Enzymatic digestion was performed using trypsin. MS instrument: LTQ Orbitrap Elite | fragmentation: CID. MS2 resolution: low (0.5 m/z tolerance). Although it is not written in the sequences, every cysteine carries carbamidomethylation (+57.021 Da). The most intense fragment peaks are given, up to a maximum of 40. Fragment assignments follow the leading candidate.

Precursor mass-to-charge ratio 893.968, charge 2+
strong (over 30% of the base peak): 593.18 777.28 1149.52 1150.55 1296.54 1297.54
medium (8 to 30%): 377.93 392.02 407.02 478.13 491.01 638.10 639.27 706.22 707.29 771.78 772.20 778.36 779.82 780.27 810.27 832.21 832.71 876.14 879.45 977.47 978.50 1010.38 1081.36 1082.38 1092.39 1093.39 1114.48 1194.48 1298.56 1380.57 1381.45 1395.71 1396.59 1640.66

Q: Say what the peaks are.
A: y3+ +FLK (407.02) | y4+ +A (478.13) | y5+ +D (593.18) | y6+ +L (706.22) | y7+ +A (777.28) | y9+ +SL (977.47) | y10+ +D (1092.39) | y11+ +G (1149.52) | y12+ +F (1296.54) | y13+ +V (1395.71) | y14++ +Y (779.82) | b3+ +IDY (392.02) | b4+ +V (491.01) | b5+ +F (638.10) | b7+ +GD (810.27) | b9+ +SL (1010.38) | b10+ +A (1081.36) | b11+ +L (1194.48) | b13+ +DA (1380.57) | b15+ +FL (1640.66) | y6+ M+1 (707.29) | y7+ M+1 (778.36) | y9+ M+1 (978.50) | b10+ M+1 (1082.38) | y10+ M+1 (1093.39) | y11+ M+1 (1150.55) | y12+ M+1 (1297.54) | b13+ M+1 (1381.45) | y13+ M+1 (1396.59)

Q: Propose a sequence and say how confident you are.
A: IDYVFGDSLALDAFLK (high, 99%)

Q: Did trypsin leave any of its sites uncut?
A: The peptide contains none.